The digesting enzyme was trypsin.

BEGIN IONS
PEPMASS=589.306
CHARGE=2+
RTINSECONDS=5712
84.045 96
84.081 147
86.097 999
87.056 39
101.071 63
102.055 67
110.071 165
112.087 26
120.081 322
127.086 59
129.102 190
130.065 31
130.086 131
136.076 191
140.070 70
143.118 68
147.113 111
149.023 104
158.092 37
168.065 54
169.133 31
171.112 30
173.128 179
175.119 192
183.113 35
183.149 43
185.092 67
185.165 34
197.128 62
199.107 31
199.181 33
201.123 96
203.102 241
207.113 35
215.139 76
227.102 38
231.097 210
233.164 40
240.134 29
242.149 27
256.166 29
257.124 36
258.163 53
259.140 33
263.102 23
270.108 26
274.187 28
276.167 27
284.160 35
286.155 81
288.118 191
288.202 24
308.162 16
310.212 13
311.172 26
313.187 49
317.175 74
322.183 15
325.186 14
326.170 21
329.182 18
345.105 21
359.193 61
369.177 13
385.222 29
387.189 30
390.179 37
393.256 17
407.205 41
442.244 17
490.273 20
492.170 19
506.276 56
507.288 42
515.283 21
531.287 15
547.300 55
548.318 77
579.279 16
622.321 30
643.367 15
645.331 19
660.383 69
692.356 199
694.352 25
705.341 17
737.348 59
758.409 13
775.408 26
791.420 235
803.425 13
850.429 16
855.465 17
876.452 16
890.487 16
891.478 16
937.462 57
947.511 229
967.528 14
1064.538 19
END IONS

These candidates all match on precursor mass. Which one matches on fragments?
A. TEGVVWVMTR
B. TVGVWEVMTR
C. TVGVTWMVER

A, peptide TEGVVWVMTR.

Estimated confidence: 99%
Fragment annotation: 203.10: a2 | 791.42: y6 | 947.51: y8 | 231.10: b2 | 692.36: y5 | 175.12: y1 | 288.12: b3 | 84.05: imm. E-H2O | 102.06: imm. E | 359.19: a4 | 506.28: y4 | 407.21: y3 | 158.09: y1-NH3 | 390.18: y3-NH3 | 259.14: y2-NH3 | 387.19: b4 | 256.17: internal GVV | 385.22: internal VVW | 276.17: y2 | 270.11: b3-H2O | 112.09: imm. R-NH3 | 442.24: internal GVVW | 890.49: y7 | 369.18: b4-H2O